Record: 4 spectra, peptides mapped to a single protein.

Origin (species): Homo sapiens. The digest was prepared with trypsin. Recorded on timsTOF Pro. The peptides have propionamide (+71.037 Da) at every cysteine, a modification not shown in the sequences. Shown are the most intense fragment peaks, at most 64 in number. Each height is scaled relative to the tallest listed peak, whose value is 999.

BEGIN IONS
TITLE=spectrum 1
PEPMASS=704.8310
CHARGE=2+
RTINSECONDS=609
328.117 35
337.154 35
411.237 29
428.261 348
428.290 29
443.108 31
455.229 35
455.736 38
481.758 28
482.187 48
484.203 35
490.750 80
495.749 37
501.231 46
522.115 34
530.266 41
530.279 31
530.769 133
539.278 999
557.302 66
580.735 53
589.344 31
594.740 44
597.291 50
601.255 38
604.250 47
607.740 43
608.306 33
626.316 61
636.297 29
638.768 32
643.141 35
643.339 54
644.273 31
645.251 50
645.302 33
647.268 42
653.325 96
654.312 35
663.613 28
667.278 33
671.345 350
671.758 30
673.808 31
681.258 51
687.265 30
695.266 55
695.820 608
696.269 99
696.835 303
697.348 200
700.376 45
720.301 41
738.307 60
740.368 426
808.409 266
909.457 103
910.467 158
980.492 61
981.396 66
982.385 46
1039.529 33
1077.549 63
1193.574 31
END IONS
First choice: ESDPATHNEPGVR (99%)
Marked peaks: y4 at 428.261 | y5 at 557.302 | y6 at 671.345 | y7 at 808.409 | y8 at 909.457 | y8²⁺ at 455.229 | y9 at 980.492 | y9²⁺ at 490.750 | y10 at 1077.549 | y10²⁺ at 539.278 | b6 at 601.255 | b7 at 738.307 | b9 at 981.396 | y4-NH3 at 411.237 | y10-H2O²⁺ at 530.266 | y10-NH3²⁺ at 530.769 | b5-H2O at 482.187 | b7-H2O at 720.301 | precursor-H2O²⁺ at 695.820

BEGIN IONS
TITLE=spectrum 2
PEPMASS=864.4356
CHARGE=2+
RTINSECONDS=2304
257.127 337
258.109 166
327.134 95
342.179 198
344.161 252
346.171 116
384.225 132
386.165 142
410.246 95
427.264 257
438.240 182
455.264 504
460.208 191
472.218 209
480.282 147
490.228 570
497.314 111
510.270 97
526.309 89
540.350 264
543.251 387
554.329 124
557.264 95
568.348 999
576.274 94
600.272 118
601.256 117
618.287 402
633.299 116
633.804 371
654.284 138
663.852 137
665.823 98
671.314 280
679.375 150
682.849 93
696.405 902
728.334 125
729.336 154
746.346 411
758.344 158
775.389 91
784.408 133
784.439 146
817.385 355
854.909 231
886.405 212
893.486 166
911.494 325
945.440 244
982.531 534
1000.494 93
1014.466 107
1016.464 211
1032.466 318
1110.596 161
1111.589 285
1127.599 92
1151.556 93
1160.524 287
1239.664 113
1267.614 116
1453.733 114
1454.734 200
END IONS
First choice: AAAQLLQSQAQQSGAQQ (99%)
Marked peaks: y3 at 346.171 | y5 at 490.228 | y6 at 618.287 | y7 at 746.346 | y8 at 817.385 | y9 at 945.440 | y10 at 1032.466 | y11 at 1160.524 | b4 at 342.179 | b5 at 455.264 | b6 at 568.348 | b7 at 696.405 | b9 at 911.494 | b10 at 982.531 | b11 at 1110.596 | b15 at 1453.733 | y2-H2O at 257.127 | y2-NH3 at 258.109 | y4-NH3 at 386.165 | y5-H2O at 472.218 | y6-H2O at 600.272 | y6-NH3 at 601.256 | y7-H2O at 728.334 | y10-H2O at 1014.466 | b5-NH3 at 438.240 | b7-NH3 at 679.375 | b9-H2O at 893.486 | a6 at 540.350 | int. AAQL at 384.225 | b15 M+1 at 1454.734

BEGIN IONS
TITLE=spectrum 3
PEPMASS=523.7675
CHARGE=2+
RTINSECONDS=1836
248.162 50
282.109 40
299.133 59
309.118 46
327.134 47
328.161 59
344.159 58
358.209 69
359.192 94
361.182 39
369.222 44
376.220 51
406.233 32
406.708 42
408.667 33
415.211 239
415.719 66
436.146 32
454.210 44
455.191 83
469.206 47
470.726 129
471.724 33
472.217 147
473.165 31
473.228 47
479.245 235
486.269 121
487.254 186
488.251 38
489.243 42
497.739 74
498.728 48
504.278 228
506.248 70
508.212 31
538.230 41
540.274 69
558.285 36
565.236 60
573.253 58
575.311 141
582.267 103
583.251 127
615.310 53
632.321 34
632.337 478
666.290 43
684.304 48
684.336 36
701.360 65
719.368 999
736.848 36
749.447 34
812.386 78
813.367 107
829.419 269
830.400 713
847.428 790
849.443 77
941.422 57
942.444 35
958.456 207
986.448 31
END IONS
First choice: AQQSGAQQTK (99%)
Marked peaks: y2 at 248.162 | y3 at 376.220 | y4 at 504.278 | y5 at 575.311 | y6 at 632.337 | y7 at 719.368 | y8 at 847.428 | y9²⁺ at 488.251 | b3 at 328.161 | b5 at 472.217 | y3-H2O at 358.209 | y3-NH3 at 359.192 | y4-H2O at 486.269 | y4-NH3 at 487.254 | y5-NH3 at 558.285 | y6-NH3 at 615.310 | y7-H2O at 701.360 | y8-H2O at 829.419 | y8-NH3 at 830.400 | y8-H2O²⁺ at 415.211 | y9-NH3 at 958.456 | y9-H2O²⁺ at 479.245 | b5-H2O at 454.210 | b5-NH3 at 455.191 | int. QQS at 344.159

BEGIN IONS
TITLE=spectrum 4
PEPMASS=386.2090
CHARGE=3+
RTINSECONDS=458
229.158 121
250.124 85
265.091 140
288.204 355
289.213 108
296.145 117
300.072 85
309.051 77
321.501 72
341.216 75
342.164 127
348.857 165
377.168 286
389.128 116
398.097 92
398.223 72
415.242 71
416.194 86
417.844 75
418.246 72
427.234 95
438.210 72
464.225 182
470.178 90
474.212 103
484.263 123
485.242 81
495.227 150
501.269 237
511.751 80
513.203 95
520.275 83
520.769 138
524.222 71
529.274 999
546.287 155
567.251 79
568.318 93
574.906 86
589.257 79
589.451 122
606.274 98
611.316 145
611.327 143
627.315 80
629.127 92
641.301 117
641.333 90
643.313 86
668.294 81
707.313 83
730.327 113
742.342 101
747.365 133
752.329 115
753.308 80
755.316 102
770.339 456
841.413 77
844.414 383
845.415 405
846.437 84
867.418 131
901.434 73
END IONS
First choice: VGRPSNEELR (99%)
Marked peaks: y2 at 288.204 | y4 at 546.287 | y6 at 747.365 | y7 at 844.414 | y9²⁺ at 529.274 | b6 at 611.327 | y7 M+1 at 845.415

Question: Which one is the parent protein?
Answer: Septin-11 (SEPTIN11, Q9NVA2).

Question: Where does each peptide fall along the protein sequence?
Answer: VGRPSNEELR (5-14), ESDPATHNEPGVR (67-79), AAAQLLQSQAQQSGAQQ (400-416), AQQSGAQQTK (409-418).

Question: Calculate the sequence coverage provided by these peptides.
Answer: In residues: 42 of 429, or 10%.